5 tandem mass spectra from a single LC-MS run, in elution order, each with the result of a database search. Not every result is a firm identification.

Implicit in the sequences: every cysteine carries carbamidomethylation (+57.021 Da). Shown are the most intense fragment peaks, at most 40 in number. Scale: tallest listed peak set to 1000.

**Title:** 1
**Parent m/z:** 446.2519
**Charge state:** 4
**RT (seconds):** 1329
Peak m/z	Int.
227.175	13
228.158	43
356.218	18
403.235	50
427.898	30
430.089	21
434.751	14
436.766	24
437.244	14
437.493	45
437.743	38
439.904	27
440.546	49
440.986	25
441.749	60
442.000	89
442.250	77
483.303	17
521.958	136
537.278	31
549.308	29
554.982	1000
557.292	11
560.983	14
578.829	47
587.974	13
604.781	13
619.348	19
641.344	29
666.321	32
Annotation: 483.303: b5 | 403.235: b11+++ | 521.958: b14+++ +EVQ | 554.982: b15+++ +V | 557.292: y5-H2O | 641.344: y11-H2O++ | 441.749: precursor-H2O++++ | 442.000: precursor-NH3++++ | 442.250: precursor-NH3++++ isotope
Suggested sequence: GVRAVPIRKDDEVQVT
Match confidence: moderate, 70%
Other candidates: anything else [very low, 30%]

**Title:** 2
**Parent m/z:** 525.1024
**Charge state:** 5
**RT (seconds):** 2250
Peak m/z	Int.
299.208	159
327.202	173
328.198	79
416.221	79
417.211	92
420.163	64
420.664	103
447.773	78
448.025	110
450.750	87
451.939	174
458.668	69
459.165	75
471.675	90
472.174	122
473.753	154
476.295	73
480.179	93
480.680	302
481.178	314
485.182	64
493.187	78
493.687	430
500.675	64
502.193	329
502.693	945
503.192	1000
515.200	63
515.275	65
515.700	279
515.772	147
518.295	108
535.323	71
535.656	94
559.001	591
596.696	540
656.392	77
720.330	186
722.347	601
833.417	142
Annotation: 535.323: y14+++ | 559.001: y15+++ +A | 596.696: y16+++ +L | 720.330: b6 | 833.417: b7 +L | 417.211: b7++ | 473.753: b8++ +L | 535.656: y14+++ isotope
Suggested sequence: RGVYEDLLAVPVTKGKKSKKEQF selected as M+1
Match confidence: low, 60%
Other candidates: anything else [low, 40%]

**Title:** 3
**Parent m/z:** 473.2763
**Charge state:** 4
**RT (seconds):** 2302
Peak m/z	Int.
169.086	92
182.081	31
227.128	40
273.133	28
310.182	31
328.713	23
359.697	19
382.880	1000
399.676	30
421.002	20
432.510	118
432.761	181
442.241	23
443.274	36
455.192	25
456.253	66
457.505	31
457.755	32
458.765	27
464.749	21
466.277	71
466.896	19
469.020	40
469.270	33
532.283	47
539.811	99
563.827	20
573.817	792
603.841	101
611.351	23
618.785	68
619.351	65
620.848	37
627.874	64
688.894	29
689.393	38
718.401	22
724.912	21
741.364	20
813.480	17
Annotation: 182.081: y1 +Y | 466.277: y8++ | 539.811: y9++ +F | 603.841: y10++ +Q | 688.894: y12++ +GL | 443.274: b4 | 718.401: y6-NH3 | 469.020: precursor-NH3++++ | 469.270: precursor-NH3++++ isotope | 689.393: y12++ isotope
Suggested sequence: RSAKAGLQFPVGRIARY
Match confidence: high, 90%
Other candidates: nothing close
Formula: C85H140N28O21 | Error: +0.7 ppm | Backbone bonds with an ion: 6 of 16 | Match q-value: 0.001 | Peptide ends: one end was not made by the enzyme | Order taken from the database: R1-K4, G6-L7, P10-R16

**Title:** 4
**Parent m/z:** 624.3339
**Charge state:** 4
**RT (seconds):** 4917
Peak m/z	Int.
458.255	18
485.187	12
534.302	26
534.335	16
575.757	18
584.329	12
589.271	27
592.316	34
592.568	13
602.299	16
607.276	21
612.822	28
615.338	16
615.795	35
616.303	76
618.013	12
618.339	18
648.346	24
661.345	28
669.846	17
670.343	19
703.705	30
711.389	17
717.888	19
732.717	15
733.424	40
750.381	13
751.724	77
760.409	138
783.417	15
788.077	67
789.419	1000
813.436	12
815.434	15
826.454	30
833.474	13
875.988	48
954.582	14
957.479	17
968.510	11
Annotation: 661.345: y12++ | 717.888: y13++ +I | 711.389: y19+++ | 760.409: y20+++ +F | 750.381: b20+++ | 788.077: b21+++ +L
Suggested sequence: DVFIRGEEIISGAQRVHDPELL selected as M+1
Match confidence: moderate, 70%
Other candidates: anything else [very low, 30%]

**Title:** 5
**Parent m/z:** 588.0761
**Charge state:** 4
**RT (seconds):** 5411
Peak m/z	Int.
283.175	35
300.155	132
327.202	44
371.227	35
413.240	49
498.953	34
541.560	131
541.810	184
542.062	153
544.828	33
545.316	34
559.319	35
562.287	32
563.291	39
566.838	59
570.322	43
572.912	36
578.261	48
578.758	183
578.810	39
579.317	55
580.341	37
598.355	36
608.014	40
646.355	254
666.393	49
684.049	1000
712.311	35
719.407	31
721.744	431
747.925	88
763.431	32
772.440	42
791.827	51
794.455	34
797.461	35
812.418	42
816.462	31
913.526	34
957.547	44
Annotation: 666.393: y11++ | 747.925: y12++ +Y | 498.953: y12+++ | 797.461: y13++ +V | 608.014: y15+++ +DL | 646.355: y16+++ +D | 684.049: y17+++ +L | 721.744: y18+++ +I | 541.560: y18++++ | 559.319: y19++++ +A | 300.155: b3 +DAI | 413.240: b4 +L | 541.810: y18++++ isotope | 542.062: y18++++ 2nd isotope
Suggested sequence: DAILDDLVYPTEIVGKRIRY
Match confidence: high, 90%
Other candidates: nothing close
Formula: C107H173N27O32 | Error: +0.6 ppm | Backbone bonds with an ion: 8 of 19 | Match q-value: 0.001 | Peptide ends: one end was not made by the enzyme | Order taken from the database: D6-L7, P10-Y20

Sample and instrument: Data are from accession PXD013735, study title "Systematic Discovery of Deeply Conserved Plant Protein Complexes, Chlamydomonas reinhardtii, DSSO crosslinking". Origin (species): Chlamydomonas reinhardtii. Native lysate fractionated on BioSep SEC-s-4000; fractions crosslinked with 0.5 mM DSSO for 1 h, ultrafiltered, reduced/alkylated, digested with trypsin or chymotrypsin, C18 desalted; Orbitrap Fusion Lumos, 135 min data-dependent MS2 (CID) and MS3 (HCD) crosslink method. Cleavage enzyme: chymotrypsin. MS instrument: Orbitrap Fusion Lumos | fragmentation: CID.